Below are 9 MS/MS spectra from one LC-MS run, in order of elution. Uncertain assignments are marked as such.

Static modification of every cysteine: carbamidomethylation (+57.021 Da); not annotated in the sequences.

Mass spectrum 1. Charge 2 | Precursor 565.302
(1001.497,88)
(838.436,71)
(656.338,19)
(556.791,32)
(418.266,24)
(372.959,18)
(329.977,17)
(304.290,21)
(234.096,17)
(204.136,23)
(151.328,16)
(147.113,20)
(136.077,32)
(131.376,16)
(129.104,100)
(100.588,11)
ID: KYYQETLGK
Confidence: 95%
Runners-up: -
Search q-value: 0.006
Residues the ladder does not order: Y3-E5, T6-L7
Ions assigned:
- 129.104: y1-H2O+
- 1001.497: y8+
- 838.436: y7+
- 556.791: prec-NH3++
- 136.077: Imm-Y
- 418.266: y4+
- 204.136: y2+
- 147.113: y1+

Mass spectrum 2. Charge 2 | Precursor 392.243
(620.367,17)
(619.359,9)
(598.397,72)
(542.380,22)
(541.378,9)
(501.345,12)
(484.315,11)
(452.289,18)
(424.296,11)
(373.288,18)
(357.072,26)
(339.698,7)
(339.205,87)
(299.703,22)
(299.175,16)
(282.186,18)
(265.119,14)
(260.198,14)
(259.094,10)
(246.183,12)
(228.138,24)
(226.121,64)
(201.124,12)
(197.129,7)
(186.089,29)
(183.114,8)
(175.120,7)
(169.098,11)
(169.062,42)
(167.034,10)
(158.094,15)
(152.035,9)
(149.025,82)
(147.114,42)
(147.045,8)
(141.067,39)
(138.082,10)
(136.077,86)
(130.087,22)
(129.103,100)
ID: ANPQLIK
Confidence: 90%
Runners-up: -
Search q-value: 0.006
Residues the ladder does not order: A1-N2
Ions assigned:
- 129.103: y1-H2O+
- 339.205: PQL internal
- 598.397: y5+
- 169.062: b2-NH3+
- 147.114: y1+
- 186.089: b2+
- 299.703: y5++
- 130.087: y1-NH3+
- 452.289: PQLI internal
- 373.288: y3+
- 158.094: a2+
- 260.198: y2+
- 501.345: y4+
- 484.315: y4-NH3+
- 619.359: b6-H2O+

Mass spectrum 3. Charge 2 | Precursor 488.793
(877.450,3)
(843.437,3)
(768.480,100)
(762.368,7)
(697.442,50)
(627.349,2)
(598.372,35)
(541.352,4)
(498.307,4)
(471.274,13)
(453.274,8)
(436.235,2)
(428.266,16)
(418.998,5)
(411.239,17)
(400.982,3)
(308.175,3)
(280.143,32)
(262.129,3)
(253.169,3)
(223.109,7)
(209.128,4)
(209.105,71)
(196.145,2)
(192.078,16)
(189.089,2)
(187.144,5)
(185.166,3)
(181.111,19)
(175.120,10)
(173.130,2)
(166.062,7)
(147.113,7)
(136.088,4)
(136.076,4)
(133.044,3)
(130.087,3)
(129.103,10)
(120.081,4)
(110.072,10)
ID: AHAVGIPGVR
Confidence: 99%
Runners-up: -
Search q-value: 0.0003
Residues the ladder does not order: P7-V9
Ions assigned:
- 768.480: y8+
- 209.105: b2+
- 697.442: y7+
- 598.372: y6+
- 280.143: b3+
- 181.111: a2+
- 411.239: y4-NH3+
- 428.266: y4+
- 175.120: y1+
- 110.072: Imm-H
- 453.274: y9++
- 541.352: y5+
- 308.175: HAV internal
- 436.235: b5+

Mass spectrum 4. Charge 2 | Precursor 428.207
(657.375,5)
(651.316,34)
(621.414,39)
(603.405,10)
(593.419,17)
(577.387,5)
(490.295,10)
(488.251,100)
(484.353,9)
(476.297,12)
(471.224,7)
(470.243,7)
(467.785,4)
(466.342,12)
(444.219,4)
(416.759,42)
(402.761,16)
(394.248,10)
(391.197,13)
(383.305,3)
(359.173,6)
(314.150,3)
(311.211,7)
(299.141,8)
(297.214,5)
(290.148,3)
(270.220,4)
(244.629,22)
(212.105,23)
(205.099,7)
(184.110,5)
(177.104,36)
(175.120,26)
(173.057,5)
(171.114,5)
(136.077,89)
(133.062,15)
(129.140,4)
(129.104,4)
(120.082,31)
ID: GFYPTDR
Confidence: 90%
Runners-up: -
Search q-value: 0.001
Residues the ladder does not order: G1-F2
Ions assigned:
- 488.251: y4+
- 136.077: Imm-Y
- 177.104: a2+
- 651.316: y5+
- 120.082: Imm-F
- 175.120: y1+
- 244.629: y4++
- 391.197: y3+
- 471.224: y4-NH3+
- 205.099: b2+
- 470.243: y4-H2O+
- 290.148: y2+

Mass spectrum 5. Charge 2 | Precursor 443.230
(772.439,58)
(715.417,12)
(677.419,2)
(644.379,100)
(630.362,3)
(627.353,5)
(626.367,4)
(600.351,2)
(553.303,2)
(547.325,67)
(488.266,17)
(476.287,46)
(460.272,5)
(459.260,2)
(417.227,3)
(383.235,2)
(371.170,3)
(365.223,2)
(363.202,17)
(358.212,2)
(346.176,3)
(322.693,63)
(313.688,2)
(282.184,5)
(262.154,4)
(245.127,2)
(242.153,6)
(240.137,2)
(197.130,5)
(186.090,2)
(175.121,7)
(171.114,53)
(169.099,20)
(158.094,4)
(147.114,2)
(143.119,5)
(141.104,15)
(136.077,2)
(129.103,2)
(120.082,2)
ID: NAFFTSAK
Confidence: 30%
Runners-up: -
Ions assigned:
- 158.094: a2+
- 147.114: y1+
- 120.082: Imm-F
- 186.090: b2+
- 129.103: y1-H2O+
- 553.303: y5+

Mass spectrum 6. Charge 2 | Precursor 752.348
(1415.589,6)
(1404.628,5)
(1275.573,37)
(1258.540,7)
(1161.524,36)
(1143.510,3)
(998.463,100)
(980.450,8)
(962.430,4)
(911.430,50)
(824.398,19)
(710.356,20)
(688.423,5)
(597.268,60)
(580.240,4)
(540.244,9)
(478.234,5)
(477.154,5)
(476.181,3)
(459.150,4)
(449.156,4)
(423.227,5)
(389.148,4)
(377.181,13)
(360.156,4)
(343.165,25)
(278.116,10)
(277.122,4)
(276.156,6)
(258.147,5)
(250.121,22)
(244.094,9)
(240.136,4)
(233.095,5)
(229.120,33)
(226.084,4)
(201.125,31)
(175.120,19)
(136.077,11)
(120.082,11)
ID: VENYSSNIGYSDR
Confidence: 99%
Runners-up: -
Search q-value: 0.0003
Residues the ladder does not order: S11-D12
Ions assigned:
- 998.463: y9+
- 597.268: y5+
- 911.430: y8+
- 1275.573: y11+
- 1161.524: y10+
- 229.120: b2+
- 201.125: a2+
- 343.165: b3+
- 250.121: NY-CO internal
- 710.356: y6+
- 824.398: y7+
- 175.120: y1+
- 377.181: y3+
- 136.077: Imm-Y
- 278.116: NY internal
- 244.094: EN internal
- 540.244: y4+
- 980.450: y9-H2O+
- 1258.540: y11-NH3+
- 1404.628: y12+
- 580.240: y5-NH3+
- 226.084: EN-H2O internal
- 360.156: y3-NH3+
- 1143.510: y10-H2O+

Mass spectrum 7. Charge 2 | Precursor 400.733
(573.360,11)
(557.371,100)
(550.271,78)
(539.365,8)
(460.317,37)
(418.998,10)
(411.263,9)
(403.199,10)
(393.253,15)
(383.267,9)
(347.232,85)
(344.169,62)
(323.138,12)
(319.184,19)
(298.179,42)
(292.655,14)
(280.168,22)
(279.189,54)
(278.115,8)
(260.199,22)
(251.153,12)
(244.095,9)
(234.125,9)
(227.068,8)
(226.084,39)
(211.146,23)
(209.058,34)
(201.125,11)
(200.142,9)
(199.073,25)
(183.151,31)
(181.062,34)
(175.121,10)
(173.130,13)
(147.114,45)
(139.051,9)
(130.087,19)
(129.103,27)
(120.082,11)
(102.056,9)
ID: ENPLSLK
Confidence: 85%
Runners-up: -
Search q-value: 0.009
Residues the ladder does not order: E1-N2
Ions assigned:
- 557.371: y5+
- 347.232: y3+
- 279.189: y5++
- 147.114: y1+
- 298.179: PLS internal
- 226.084: b2-H2O+
- 460.317: y4+
- 183.151: PL-CO internal
- 129.103: y1-H2O+
- 211.146: PL internal
- 280.168: PLS-H2O internal
- 260.199: y2+
- 130.087: y1-NH3+
- 173.130: LS-CO internal
- 323.138: b3-H2O+
- 201.125: LS internal
- 411.263: PLSL internal
- 102.056: a1+
- 244.095: b2+
- 539.365: y5-H2O+
- 227.068: b2-NH3+

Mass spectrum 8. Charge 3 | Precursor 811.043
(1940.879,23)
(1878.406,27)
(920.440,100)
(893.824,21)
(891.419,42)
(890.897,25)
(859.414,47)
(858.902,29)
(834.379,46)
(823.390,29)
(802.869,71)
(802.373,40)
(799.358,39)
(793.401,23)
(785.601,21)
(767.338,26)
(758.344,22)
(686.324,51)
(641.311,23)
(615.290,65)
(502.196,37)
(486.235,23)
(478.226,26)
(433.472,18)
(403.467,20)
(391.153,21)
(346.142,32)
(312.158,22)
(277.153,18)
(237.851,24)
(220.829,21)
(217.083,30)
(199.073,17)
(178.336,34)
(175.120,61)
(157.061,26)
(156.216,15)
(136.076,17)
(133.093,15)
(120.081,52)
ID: ESFSSIIASGPNSSM(ox)PHAHTSDR
Confidence: 90%
Runners-up: -
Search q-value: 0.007
Residues the ladder does not order: E1-S2, F3-I6, A8-M15, T20-D22
Ions assigned:
- 920.440: y8+
- 802.869: y16-CH4SO++ isotope
- 615.290: y5+
- 175.120: y1+
- 120.081: Imm-F
- 686.324: y6+
- 834.379: y16++
- 802.373: y16-CH4SO++
- 346.142: b3-H2O+
- 217.083: b2+
- 823.390: y7+
- 478.226: y4+
- 890.897: y17++
- 199.073: b2-H2O+

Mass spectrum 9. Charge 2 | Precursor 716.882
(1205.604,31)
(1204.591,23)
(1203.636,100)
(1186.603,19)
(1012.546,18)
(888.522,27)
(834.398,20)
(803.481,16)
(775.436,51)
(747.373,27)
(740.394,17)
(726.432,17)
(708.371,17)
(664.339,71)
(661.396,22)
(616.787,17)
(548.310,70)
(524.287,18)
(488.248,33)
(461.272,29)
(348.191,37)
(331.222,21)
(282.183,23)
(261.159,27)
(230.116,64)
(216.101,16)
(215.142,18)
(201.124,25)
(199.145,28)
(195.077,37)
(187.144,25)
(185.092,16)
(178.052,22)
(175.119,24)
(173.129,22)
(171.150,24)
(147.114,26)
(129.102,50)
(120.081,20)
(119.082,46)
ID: TQSNNLNLSLSNK
Confidence: 99%
Runners-up: -
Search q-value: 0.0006
Residues the ladder does not order: T1-Q2, S3-N5
Ions assigned:
- 1203.636: y11+
- 548.310: y5+
- 230.116: b2+
- 775.436: y7+
- 129.102: y1-H2O+
- 348.191: y3+
- 461.272: y4+
- 261.159: y2+
- 888.522: y8+
- 147.114: y1+
- 201.124: LS internal
- 661.396: y6+
- 173.129: LS-CO internal
- 1186.603: y11-NH3+
- 708.371: prec-NH3++
- 216.101: QS internal

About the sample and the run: Peptides were generated by digestion with trypsin. Acquisition details: instrument Orbitrap Fusion Lumos, fragmentation HCD.